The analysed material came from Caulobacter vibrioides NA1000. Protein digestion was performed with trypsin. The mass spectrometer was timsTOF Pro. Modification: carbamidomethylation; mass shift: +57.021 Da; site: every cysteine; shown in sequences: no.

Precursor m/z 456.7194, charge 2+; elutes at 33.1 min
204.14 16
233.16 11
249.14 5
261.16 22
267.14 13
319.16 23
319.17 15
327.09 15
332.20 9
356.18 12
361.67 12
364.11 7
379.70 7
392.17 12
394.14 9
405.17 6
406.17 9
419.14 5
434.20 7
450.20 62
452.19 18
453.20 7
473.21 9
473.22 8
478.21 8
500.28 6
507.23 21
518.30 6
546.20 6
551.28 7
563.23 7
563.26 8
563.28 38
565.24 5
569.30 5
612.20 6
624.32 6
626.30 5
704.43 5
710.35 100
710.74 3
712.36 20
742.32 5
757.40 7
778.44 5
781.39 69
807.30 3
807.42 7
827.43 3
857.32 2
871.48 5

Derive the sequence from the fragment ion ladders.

Precursor (2+) at m/z 456.7194: neutral mass 911.424 Da.

y ladder as read from the C-terminus, with water plus a proton (19.018) as the base:
y2 204.14: +185.12 = tentatively G + K, order unknown
y3 319.16: +115.02 = D
y4 450.20: +131.04 = M
y5 563.28: +113.08 = L/I
y6 710.35: +147.07 = F
y7 781.39: +71.04 = A
From the final y ion to the whole peptide (MH+): 131.04 = M

From these steps alone: MAFLMD[gap 185.12]. Each L may be isoleucine.

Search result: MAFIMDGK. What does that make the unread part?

185.12: GK, 185.116 by calculation
The peptide's calculated mass is 911.424 Da.

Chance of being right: 99%
Fragment ions: 204.14 = y_2 | 233.16 = int(FI-CO) | 261.16 = int(FI) | 319.16 = y_3 | 450.20 = y_4 | 507.23 = int(FIMD) | 563.28 = y_5 | 710.35 = y_6 | 781.39 = y_7